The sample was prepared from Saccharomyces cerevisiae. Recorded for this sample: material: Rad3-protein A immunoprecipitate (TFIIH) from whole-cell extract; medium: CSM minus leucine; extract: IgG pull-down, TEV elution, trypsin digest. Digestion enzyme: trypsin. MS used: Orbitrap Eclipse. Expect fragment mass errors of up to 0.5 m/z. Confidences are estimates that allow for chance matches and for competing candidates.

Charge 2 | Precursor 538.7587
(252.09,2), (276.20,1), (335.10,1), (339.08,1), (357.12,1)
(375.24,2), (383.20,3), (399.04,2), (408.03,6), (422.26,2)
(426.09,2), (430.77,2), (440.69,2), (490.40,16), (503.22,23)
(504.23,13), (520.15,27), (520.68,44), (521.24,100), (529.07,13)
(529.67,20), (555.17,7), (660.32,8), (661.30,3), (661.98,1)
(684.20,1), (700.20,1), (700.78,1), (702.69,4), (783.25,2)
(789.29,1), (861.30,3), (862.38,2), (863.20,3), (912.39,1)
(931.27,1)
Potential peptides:
1. ESAEGVEVEK: near certain
Modified residues: none
Error: -0.5 ppm
Share of listed intensity explained: 13%
Bonds covered: 2 of 9
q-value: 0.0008
Protein match: Uncharacterized protein YFR016C (YFR016C, P43597)
Measured neutral mass: 1075.503 Da
Annotated peaks: 660.32 is y6; 430.77 is y8(2+); 399.04 is b4-H2O; 555.17 is b6-H2O; 529.67 is precursor-H2O(2+); 661.30 is y6 13C